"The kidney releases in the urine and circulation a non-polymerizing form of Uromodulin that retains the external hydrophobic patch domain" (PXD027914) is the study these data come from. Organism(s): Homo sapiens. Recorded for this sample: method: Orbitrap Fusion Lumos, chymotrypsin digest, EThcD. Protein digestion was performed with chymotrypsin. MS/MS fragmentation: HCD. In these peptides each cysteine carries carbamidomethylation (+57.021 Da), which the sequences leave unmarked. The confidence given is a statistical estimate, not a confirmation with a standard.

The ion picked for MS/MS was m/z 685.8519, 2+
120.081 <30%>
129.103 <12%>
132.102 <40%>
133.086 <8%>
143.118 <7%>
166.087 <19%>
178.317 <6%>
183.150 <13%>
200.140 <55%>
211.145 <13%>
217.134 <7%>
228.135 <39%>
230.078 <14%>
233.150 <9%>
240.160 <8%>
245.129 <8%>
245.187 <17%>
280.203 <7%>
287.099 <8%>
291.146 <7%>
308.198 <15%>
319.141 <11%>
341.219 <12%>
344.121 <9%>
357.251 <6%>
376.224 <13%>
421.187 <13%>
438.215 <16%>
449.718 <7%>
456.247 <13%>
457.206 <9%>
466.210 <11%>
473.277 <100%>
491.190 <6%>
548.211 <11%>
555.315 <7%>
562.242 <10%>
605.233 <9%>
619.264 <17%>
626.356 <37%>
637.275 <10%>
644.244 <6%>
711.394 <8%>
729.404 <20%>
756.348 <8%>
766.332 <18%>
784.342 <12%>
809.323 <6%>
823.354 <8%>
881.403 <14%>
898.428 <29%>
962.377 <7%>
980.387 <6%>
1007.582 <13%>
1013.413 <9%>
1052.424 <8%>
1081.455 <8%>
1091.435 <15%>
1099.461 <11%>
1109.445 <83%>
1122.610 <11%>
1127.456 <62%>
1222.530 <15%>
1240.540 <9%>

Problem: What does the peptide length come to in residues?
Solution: 12 residues long.

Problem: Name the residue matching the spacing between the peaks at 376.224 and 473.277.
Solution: The separation is 97.053, consistent with proline (P) at residue mass 97.053.

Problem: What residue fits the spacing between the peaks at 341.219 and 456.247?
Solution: Subtraction gives 115.028, which matches the residue mass of aspartate (D) (115.027).

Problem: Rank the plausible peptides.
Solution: NILDVNDNPPIF
Confidence: confident, 99%
Could also be: n/a

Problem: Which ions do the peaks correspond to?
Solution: imm F = 120.081, y1 = 166.087, a2 = 200.140, b2 = 228.135, int PPI = 308.198, b3 = 341.219, int NDN = 344.121, y3 = 376.224, b4 = 456.247, y4 = 473.277, b5 = 555.315, b8-NH3 = 881.403, b8 = 898.428

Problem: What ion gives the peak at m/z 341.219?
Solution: The identity of the m/z 341.219 peak is b3: the first 3 residues (NIL), charge 1+.